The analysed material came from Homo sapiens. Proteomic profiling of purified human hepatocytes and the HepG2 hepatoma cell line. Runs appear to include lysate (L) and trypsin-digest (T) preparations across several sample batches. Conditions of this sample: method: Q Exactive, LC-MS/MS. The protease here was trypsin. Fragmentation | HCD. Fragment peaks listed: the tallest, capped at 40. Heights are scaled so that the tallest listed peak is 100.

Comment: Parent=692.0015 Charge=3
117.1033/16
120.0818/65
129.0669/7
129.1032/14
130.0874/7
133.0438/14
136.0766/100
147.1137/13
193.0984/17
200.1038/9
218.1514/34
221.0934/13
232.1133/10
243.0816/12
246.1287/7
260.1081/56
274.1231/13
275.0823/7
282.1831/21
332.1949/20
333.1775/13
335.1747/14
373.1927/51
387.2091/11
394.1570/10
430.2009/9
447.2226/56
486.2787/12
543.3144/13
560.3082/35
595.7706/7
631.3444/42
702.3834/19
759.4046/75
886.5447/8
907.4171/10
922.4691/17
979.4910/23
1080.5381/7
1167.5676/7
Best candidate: VC(+57.02)LLGC(+57.02)GFSTGYGAAINN(+0.98)AK (55%); or VC(+57.02)LLGC(+57.02)GFSTGYGAAIN(+0.98)NAK (45%)
Protein match: All-trans-retinol dehydrogenase [NAD(+)] ADH4 (ADH4, P08319); Location: 175-194; Species: Homo sapiens; Neutral mass: 2072.983 Da
Identified fragments, taking the likeliest candidate: 147.11 is y1 +K | 218.15 is y2 +A | 333.18 is y3 +N(+0.98) | 447.22 is y4 +N | 560.31 is y5 +I | 631.34 is y6 +A | 702.38 is y7 +A | 759.40 is y8 +G | 922.47 is y9 +Y | 979.49 is y10 +G | 1080.54 is y11 +T | 1167.57 is y12 +S | 260.11 is b2 +VC(+57.02) | 373.19 is b3 +L | 486.28 is b4 +L | 907.42 is b8 | 129.10 is y1-H2O | 130.09 is y1-NH3 | 430.20 is y4-NH3 | 232.11 is a2 | 129.07 is int. GA | 193.10 is int. GY-CO | 200.10 is int. GAA | 221.09 is int. GY | 246.13 is int. C(+57.02)L-CO | 274.12 is int. C(+57.02)L | 275.08 is int. GC(+57.02)G | 387.21 is int. C(+57.02)LL | 120.08 is F immonium | 133.04 is C(cam) immonium | 136.08 is Y immonium